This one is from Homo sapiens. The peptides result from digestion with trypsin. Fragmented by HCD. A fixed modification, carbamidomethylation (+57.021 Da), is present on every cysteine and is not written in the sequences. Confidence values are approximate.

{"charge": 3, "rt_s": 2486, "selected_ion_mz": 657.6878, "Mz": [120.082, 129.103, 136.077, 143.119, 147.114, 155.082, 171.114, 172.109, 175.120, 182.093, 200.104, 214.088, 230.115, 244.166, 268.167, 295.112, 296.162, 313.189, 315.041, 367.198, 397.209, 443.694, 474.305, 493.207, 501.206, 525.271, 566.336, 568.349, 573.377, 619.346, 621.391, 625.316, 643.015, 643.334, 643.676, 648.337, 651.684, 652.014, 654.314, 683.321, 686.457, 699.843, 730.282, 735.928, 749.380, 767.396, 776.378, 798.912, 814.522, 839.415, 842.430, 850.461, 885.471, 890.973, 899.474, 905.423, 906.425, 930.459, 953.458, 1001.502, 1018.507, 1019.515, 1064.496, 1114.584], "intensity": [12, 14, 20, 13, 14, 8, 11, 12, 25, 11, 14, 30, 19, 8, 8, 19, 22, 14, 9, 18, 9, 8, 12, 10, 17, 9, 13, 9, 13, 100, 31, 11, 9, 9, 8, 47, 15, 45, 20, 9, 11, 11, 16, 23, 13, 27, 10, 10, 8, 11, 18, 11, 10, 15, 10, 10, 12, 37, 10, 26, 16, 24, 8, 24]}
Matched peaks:
175.120  y1
443.694  b7++
474.305  y4
501.206  b4
573.377  y5
619.346  y16+++
621.391  y11++
651.684  precursor-H2O+++
652.014  precursor-NH3+++
686.457  y6
699.843  b12++
730.282  b6
735.928  y13++
749.380  b13++
798.912  b14++
814.522  y7
842.430  b15++
850.461  y15++
Best hit: DRNDNDRVATQLVVSIR
Confidence: 0.99
Mods: none | Elemental formula: C80H139N29O29 | Mass error: +6.2 ppm | Intensity explained: 36% | Backbone bonds with an ion: 12 of 16 | Protein: DNA polymerase eta (POLH, Q9Y253) | Location: 355-371 | Species: Homo sapiens | Precursor neutral mass: 1970.042 Da | Order taken from the database: N3-D4, N5-D6, V8-T10